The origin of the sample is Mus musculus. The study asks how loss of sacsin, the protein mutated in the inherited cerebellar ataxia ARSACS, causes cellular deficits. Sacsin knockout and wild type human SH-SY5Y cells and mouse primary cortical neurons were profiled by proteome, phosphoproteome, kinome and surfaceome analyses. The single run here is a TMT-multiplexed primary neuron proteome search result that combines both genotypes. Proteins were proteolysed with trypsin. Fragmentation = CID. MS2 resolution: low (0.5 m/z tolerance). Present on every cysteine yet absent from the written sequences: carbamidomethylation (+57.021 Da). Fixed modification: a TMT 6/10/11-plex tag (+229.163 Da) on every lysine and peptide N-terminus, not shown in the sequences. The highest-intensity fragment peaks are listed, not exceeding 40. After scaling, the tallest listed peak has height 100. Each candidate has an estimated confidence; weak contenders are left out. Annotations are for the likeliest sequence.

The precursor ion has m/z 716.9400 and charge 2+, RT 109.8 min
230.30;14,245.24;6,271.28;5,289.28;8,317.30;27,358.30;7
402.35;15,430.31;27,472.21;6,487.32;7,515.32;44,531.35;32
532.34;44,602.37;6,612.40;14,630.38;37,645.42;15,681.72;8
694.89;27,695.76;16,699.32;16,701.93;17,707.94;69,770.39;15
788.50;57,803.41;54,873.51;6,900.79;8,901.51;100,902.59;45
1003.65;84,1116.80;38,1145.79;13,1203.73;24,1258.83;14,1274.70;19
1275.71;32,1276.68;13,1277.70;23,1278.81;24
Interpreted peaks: 532.34 (y(4)); 645.42 (y(5) +L); 803.41 (y(7) +SA); 902.59 (y(8) +V); 1003.65 (y(9) +T); 1116.80 (y(10) +I); 317.30 (b(1) +S); 430.31 (b(2) +I); 531.35 (b(3) +T); 630.38 (b(4) +V); 788.50 (b(6) +SA); 901.51 (b(7) +L); 1145.79 (b(9) +PF); 1258.83 (b(10) +L); 271.28 (y(2)-NH3); 515.32 (y(4)-NH3); 612.40 (b(4)-H2O); 770.39 (b(6)-H2O); 289.28 (a(1)); 402.35 (a(2)); 602.37 (a(4)); 873.51 (a(7)); 699.32 (b(5)-H2O or y(6)-NH3); 707.94 (prec-H2O++)
Rank 1: SITVSALPFLR
Probability: 0.99
Mods: only the fixed ones; Molecular formula: C64[13C]4H114N15[15N]O17; Monoisotopic mass: 1431.8652 Da; Backbone bonds with an ion: 8 of 10; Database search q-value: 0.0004; Species: Mus musculus; Neutral mass: 1431.865 Da; Order not shown by the fragments: S5-A6, P8-F9